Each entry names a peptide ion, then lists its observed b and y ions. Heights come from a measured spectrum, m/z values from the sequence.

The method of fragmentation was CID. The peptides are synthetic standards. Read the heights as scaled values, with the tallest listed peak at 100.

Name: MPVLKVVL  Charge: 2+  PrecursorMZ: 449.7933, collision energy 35
132.102	2	y1
229.101	5	b2
231.170	3	y2
285.178	1	b5^2+
286.213	1	y5^2+
328.169	14	b3
330.239	1	y3
334.712	2	b6^2+
335.747	6	y6^2+
384.246	100	b7^2+
384.273	100	y7^2+
441.253	3	b4
458.334	7	y4
569.348	4	b5
571.418	21	y5
668.416	7	b6
670.486	28	y6
767.485	62	b7
767.539	62	y7

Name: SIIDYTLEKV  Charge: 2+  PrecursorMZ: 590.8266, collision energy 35
201.123	35	b2
246.181	23	y2
295.181	1	y5^2+
314.207	20	b3
375.224	12	y3
376.713	1	y6^2+
429.234	14	b4
434.227	1	y7^2+
488.308	28	y4
490.769	34	y8^2+
532.287	98	b9^2+
547.311	13	y9^2+
693.345	15	b6
752.419	18	y6
806.429	10	b7
867.446	59	y7
935.472	63	b8
980.530	100	y8
1063.567	30	b9
1093.614	1	y9

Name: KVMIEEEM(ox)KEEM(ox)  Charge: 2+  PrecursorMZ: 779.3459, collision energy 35
228.171	2	b2
295.096	5	y2
359.211	7	b3
424.138	2	y3
430.215	1	b7^2+
472.295	18	b4
479.181	1	y7^2+
543.702	1	y8^2+
552.233	12	y4
567.780	2	b9^2+
600.244	6	y9^2+
601.338	18	b5
632.302	18	b10^2+
665.764	12	y10^2+
696.823	100	b11^2+
699.269	21	y5
715.298	62	y11^2+
730.380	20	b6
828.311	16	y6
859.423	21	b7
957.354	28	y7
1006.458	15	b8
1086.397	40	y8
1134.553	18	b9
1199.481	24	y9
1263.596	15	b10
1330.521	28	y10
1392.639	14	b11
1429.589	10	y11